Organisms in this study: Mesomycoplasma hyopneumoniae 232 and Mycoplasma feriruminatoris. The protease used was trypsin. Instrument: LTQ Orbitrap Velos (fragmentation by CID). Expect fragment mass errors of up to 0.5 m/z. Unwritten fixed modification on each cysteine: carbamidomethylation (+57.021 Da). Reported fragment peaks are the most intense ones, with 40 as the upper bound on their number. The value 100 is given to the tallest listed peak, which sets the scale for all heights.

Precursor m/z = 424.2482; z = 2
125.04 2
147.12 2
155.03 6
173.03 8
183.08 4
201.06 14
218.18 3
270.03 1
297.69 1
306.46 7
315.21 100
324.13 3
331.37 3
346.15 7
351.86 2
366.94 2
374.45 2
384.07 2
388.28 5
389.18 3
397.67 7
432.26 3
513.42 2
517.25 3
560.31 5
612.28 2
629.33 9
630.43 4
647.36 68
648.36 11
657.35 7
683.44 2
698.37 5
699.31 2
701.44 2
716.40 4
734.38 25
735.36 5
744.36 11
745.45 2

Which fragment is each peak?
- 147.12: y1 +K
- 218.18: y2 +A
- 432.26: y4 +TI
- 560.31: y5 +Q
- 647.36: y6 +S
- 324.13: y6 2+
- 734.38: y7 +S
- 201.06: b2 +LS
- 517.25: b5 +SQT
- 629.33: y6-H2O
- 315.21: y6-H2O 2+
- 716.40: y7-H2O
- 183.08: b2-H2O
- 612.28: b6-H2O
- 173.03: a2
- 388.28: a4
- 648.36: y6 isotope
- 735.36: y7 isotope

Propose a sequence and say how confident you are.
1. LSSQTIAK | firm